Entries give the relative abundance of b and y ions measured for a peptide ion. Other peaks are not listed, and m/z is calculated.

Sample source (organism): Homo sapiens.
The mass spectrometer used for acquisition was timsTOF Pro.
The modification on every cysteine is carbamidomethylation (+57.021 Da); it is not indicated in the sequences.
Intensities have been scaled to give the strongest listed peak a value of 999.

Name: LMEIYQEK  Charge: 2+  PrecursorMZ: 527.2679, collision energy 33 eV
245.132  505 b2+
276.155  860 y2+
374.174  301 b3+
404.214  734 y3+
567.277  536 y4+
680.361  566 y5+
809.404  999 y6+
940.444  554 y7+

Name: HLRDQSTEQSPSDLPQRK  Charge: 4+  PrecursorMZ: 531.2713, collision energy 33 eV
264.666  580 y4++
325.672  947 b5++
419.712  458 b7++
431.272  438 y3+
484.233  406 b8++
522.278  464 b4+
528.325  483 y4+
548.263  999 b9++
591.779  644 b10++
641.409  490 y5+
650.337  387 b5+
693.355  406 y12++
737.369  226 b6+
741.334  503 b13++
756.436  297 y6+
838.417  535 b7+
843.468  122 y7+
940.521  406 y8+
967.459  387 b8+
1095.518  567 b9+
1182.550  226 b10+

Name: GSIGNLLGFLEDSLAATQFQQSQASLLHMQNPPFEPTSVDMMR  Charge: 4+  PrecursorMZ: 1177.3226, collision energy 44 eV
326.151  238 y5++
437.200  302 y3+
468.717  260 y8++
533.239  299 y9++
542.293  195 b6+
552.227  373 y4+
651.295  288 y5+
655.377  651 b7+
703.826  999 y12++
712.399  277 b8+
824.877  238 y14++
859.467  135 b9+
936.428  203 y8+
958.926  220 y16++
972.551  142 b10+
1015.468  213 y17++
1065.470  132 y9+
1101.594  153 b11+
1115.526  224 y19++
1151.045  295 y20++
1215.074  256 y21++
1258.590  345 y22++
1309.592  345 y11+
1322.620  260 y23++
1386.649  334 y24++
1406.644  160 y12+
1416.737  220 b14+
1460.183  359 y25++
1524.212  75 y26++

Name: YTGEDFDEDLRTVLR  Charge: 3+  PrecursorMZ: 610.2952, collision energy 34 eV
379.256  614 y6++
387.271  182 y3+
501.291  395 y8++
558.804  671 y9++
632.338  640 y10++
689.852  442 y11++
754.373  349 y12++
782.884  640 y13++
833.408  999 y14++
872.531  229 y7+

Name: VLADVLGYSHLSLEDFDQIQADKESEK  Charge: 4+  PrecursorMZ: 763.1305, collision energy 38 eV
363.187  383 y3+
399.224  917 b4+
403.698  841 y7++
492.230  376 y4+
498.292  571 b5+
588.299  631 y10++
620.325  571 y5+
735.352  804 y6+
806.389  999 y7+
841.381  826 y14++
934.448  233 y8+
941.439  473 y16++
997.981  406 y17++
1110.027  601 y19++
1220.069  743 y21++
1276.611  383 y22++
1383.659  225 y24++